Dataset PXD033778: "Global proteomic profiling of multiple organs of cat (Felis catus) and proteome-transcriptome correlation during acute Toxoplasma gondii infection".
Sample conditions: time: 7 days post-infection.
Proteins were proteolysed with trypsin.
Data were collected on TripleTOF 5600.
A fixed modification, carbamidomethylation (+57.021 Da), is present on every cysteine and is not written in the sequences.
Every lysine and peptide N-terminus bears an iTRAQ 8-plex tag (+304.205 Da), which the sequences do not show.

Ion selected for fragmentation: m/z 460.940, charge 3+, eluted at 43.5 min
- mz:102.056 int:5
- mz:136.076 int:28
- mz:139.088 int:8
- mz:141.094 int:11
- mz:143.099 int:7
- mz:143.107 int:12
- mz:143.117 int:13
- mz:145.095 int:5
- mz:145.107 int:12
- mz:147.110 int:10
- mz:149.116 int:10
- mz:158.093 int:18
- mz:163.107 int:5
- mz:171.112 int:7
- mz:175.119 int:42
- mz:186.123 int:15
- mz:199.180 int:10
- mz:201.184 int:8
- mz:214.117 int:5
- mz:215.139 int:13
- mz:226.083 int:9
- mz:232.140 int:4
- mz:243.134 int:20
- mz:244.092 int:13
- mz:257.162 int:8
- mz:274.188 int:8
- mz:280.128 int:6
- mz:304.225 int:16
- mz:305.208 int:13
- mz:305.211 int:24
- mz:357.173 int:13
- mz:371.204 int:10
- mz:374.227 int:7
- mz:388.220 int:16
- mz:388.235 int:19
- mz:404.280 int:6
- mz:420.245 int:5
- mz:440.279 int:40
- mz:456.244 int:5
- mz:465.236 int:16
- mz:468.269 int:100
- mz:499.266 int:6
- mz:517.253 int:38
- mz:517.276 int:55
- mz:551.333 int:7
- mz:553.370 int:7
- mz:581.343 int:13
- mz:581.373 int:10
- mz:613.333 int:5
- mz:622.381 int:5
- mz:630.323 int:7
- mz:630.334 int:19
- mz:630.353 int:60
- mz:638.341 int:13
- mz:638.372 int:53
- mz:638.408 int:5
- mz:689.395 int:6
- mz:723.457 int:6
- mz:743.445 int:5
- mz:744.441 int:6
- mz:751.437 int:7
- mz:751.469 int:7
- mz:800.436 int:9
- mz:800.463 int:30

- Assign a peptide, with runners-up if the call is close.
  YLGLLENVR
Conf.: 99%

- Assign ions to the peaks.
  102.056 is imm E | 136.076 is imm Y | 143.117 is internal LG-CO | 158.093 is y1-NH3 | 171.112 is internal LG | 175.119 is y1 | 186.123 is internal NV-CO | 214.117 is internal NV | 215.139 is internal LE-CO | 226.083 is internal EN-H2O | 243.134 is internal LE | 244.092 is internal EN | 257.162 is y2-NH3 | 274.188 is y2 | 371.204 is y3-NH3 | 388.235 is y3 | 440.279 is a1 | 456.244 is internal LENV | 468.269 is b1 | 499.266 is y4-H2O | 517.276 is y4 | 553.370 is a2 | 613.333 is y5-NH3 | 630.353 is y5 | 638.372 is b3 | 743.445 is y6 | 751.469 is b4 | 800.463 is y7

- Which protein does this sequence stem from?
  Unconventional myosin-Ia (MYO1A, A0ABI7Y613), residues 718 to 726 (not unique: other genes encoding it, 3).